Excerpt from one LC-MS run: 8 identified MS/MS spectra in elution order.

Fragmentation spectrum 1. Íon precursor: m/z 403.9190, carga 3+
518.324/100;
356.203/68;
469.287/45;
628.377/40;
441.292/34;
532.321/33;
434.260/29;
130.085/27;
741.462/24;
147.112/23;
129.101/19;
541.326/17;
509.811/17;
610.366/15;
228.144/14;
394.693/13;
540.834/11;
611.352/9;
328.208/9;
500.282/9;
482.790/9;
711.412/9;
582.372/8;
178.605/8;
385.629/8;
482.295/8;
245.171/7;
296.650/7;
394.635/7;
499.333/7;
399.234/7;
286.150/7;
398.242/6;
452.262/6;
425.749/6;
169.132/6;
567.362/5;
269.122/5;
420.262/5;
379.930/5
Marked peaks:
* 147.112 = y1
* 499.333 = y4
* 628.377 = y5
* 741.462 = y6
* 228.144 = b2
* 356.203 = b3
* 178.605 = b3²⁺
* 469.287 = b4
* 582.372 = b5
* 711.412 = b6
* 434.260 = b7²⁺
* 482.790 = b8²⁺
* 532.321 = b9²⁺
* 129.101 = y1-H2O
* 130.085 = y1-NH3
* 610.366 = y5-H2O
* 611.352 = y5-NH3
* 452.262 = b4-NH3
* 425.749 = b7-NH3²⁺
* 328.208 = a3
* 441.292 = a4
* 398.242 = prec-NH3³⁺
* 286.150 = int ER
* 399.234 = int LER
Best candidate: RAQLLERPVK (0.99)

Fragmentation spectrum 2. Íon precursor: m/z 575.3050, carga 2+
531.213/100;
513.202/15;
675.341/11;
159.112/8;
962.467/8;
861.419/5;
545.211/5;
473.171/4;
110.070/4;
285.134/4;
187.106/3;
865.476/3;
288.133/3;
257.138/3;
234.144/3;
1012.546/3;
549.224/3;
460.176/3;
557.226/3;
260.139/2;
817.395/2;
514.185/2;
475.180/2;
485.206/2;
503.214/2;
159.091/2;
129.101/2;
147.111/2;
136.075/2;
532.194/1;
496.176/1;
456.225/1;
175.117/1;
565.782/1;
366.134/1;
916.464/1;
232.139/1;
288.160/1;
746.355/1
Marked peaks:
* 147.111 = y1
* 234.144 = y2
* 865.476 = y8
* 1012.546 = y9
* 285.134 = b2
* 746.355 = b6
* 817.395 = b7
* 916.464 = b8
* 129.101 = y1-H2O
* 257.138 = a2
* 110.070 = immonium H
* 136.075 = immonium Y
Best candidate: HFLNAYAVSK (0.90)

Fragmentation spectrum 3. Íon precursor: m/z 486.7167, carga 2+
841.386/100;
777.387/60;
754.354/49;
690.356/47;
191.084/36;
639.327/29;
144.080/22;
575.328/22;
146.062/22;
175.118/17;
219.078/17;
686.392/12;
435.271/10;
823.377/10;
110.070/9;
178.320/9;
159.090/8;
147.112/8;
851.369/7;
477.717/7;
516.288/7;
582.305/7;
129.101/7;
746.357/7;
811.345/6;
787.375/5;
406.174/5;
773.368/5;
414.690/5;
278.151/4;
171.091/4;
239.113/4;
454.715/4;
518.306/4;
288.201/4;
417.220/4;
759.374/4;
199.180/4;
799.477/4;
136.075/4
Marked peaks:
* 175.118 = y1
* 288.201 = y2
* 435.271 = y3
* 582.305 = y4
* 639.327 = y5
* 754.354 = y6
* 841.386 = y7
* 219.078 = b2
* 518.306 = y4-CH4SO
* 575.328 = y5-CH4SO
* 690.356 = y6-CH4SO
* 777.387 = y7-CH4SO
* 823.377 = y7-H2O
* 191.084 = a2
* 454.715 = prec-CH4SO²⁺
Best candidate: MSDGM[+15.9949]FLR (0.99)
Probably co-isolated: ATIGIVAGGGR (2+, m/z 486.28): y5 417.220, y6 516.288, y8 686.392, y9 799.477

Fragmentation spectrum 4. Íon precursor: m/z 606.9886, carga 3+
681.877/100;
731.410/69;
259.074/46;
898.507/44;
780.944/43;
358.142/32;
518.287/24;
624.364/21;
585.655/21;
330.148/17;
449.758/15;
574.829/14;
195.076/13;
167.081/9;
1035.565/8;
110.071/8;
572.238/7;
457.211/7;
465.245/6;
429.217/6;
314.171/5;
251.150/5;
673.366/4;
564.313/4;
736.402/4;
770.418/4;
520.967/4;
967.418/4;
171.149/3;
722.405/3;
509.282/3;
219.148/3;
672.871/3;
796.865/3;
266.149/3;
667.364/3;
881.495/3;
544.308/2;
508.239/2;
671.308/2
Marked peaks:
* 544.308 = y5
* 898.507 = y8
* 449.758 = y8²⁺
* 1035.565 = y9
* 518.287 = y9²⁺
* 574.829 = y10²⁺
* 624.364 = y11²⁺
* 681.877 = y12²⁺
* 731.410 = y13²⁺
* 780.944 = y14²⁺
* 520.967 = y14³⁺
* 259.074 = b2
* 358.142 = b3
* 457.211 = b4
* 572.238 = b5
* 671.308 = b6
* 509.282 = y9-H2O²⁺
* 672.871 = y12-H2O²⁺
* 673.366 = y12-NH3²⁺
* 722.405 = y13-H2O²⁺
* 195.076 = b2-CH4SO
* 508.239 = b5-CH4SO
* 330.148 = a3
* 429.217 = a4
* 585.655 = prec-CH4SO³⁺
* 251.150 = int LH
* 314.171 = int VVD
* 465.245 = int DVLH
* 110.071 = immonium H
Best candidate: [-17.0265]-QM[+15.9949]VVDVLHPTRPNVSK (0.99)

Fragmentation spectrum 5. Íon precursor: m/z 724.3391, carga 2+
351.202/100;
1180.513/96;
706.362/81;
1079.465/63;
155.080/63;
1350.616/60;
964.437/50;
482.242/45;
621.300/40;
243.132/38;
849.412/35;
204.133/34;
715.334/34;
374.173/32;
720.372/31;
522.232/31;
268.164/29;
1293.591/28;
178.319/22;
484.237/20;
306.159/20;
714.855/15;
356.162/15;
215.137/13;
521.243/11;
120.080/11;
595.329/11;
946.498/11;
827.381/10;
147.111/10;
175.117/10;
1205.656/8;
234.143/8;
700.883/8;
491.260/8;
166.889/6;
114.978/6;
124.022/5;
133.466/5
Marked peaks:
* 175.117 = y1
* 306.159 = y2
* 522.232 = y4
* 621.300 = y5
* 720.372 = y6
* 849.412 = y7
* 964.437 = y8
* 1079.465 = y9
* 1180.513 = y10
* 1293.591 = y11
* 1350.616 = y12
* 155.080 = b2
* 268.164 = b3
* 484.237 = b5
* 827.381 = b8
* 351.202 = b4-H2O
* 715.334 = prec-H2O²⁺
* 215.137 = int LT
Best candidate: PGLTDDEVVSEMR (0.99)

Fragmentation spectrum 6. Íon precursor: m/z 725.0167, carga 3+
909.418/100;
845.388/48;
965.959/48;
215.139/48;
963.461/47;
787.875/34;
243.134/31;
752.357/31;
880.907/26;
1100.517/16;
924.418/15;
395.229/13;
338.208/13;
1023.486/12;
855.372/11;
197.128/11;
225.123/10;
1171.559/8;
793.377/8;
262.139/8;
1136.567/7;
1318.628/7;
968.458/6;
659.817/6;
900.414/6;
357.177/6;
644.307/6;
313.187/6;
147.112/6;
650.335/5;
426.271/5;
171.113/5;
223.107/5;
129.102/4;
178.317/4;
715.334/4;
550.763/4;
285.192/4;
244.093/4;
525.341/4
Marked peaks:
* 147.112 = y1
* 262.139 = y2
* 650.335 = y6
* 963.461 = y9
* 1100.517 = y10
* 550.763 = y10²⁺
* 1171.559 = y11
* 1318.628 = y12
* 659.817 = y12²⁺
* 752.357 = y14²⁺
* 787.875 = y15²⁺
* 845.388 = y16²⁺
* 880.907 = y17²⁺
* 909.418 = y18²⁺
* 965.959 = y19²⁺
* 644.307 = y19³⁺
* 243.134 = b2
* 129.102 = y1-H2O
* 715.334 = y13-NH3²⁺
* 900.414 = y18-H2O²⁺
* 225.123 = b2-H2O
* 338.208 = b3-H2O
* 395.229 = b4-H2O
* 215.139 = a2
* 171.113 = int LG
* 244.093 = int GAD
* 357.177 = int LGAD
Best candidate: ELLGADAGQFAHPTDSTSLDK (0.99)

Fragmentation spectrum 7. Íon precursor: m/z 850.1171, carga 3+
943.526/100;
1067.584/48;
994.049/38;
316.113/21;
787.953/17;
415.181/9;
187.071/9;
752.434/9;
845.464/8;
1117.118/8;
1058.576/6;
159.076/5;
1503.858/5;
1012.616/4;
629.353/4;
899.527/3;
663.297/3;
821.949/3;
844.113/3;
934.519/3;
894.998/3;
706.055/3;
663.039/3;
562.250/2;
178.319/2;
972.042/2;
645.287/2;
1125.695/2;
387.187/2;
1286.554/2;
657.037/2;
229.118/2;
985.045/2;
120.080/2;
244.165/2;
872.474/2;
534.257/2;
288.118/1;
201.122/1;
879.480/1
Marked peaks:
* 244.165 = y2
* 899.527 = y8
* 1012.616 = y9
* 1125.695 = y10
* 1503.858 = y14
* 752.434 = y14²⁺
* 787.953 = y15²⁺
* 845.464 = y16²⁺
* 894.998 = y17²⁺
* 943.526 = y18²⁺
* 994.049 = y19²⁺
* 1067.584 = y20²⁺
* 1117.118 = y21²⁺
* 187.071 = b2
* 316.113 = b3
* 415.181 = b4
* 562.250 = b5
* 663.297 = b6
* 934.519 = y18-H2O²⁺
* 985.045 = y19-H2O²⁺
* 1058.576 = y20-H2O²⁺
* 645.287 = b6-H2O
* 159.076 = a2
* 288.118 = a3
* 387.187 = a4
* 534.257 = a5
* 844.113 = prec-H2O³⁺
* 201.122 = int VT
* 229.118 = int EV
* 120.080 = immonium F
Best candidate: DAEVFTPVDAPSGHIIGLVTREPK (0.99)

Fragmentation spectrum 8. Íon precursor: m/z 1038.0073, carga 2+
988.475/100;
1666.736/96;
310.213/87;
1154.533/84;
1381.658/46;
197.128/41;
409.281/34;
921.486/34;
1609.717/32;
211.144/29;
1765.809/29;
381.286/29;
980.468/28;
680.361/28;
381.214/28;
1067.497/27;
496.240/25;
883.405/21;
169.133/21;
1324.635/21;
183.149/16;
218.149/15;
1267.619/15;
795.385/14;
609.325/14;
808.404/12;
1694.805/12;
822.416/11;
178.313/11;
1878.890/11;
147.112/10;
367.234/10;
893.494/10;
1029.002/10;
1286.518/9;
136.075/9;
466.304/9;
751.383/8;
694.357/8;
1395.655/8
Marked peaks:
* 147.112 = y1
* 218.149 = y2
* 381.214 = y3
* 496.240 = y4
* 609.325 = y5
* 680.361 = y6
* 795.385 = y7
* 980.468 = y9
* 1067.497 = y10
* 1154.533 = y11
* 1267.619 = y12
* 1324.635 = y13
* 1381.658 = y14
* 1609.717 = y15
* 1666.736 = y16
* 1765.809 = y17
* 883.405 = y17²⁺
* 1878.890 = y18
* 988.475 = y19²⁺
* 197.128 = b2
* 310.213 = b3
* 409.281 = b4
* 466.304 = b5
* 694.357 = b6
* 751.383 = b7
* 808.404 = b8
* 921.486 = b9
* 1395.655 = b14
* 1694.805 = b17
* 169.133 = a2
* 381.286 = a4
* 893.494 = a9
* 1029.002 = prec-H2O²⁺
* 183.149 = int PL-CO
* 211.144 = int PL
* 367.234 = int PLVG
* 136.075 = immonium Y
Best candidate: VPLVGC[+125.0477]GGISSGQDALDYAK (0.99)

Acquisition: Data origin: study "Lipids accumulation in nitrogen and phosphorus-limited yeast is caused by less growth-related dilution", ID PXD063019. Species in the dataset: Yarrowia lipolytica and Rhodotorula toruloides. Conditions of this sample: strain: IFO0880; material: cells; method: label-free data-dependent acquisition, Orbitrap Fusion Lumos. Protein digestion was performed with trypsin. Fragment ions were generated by HCD.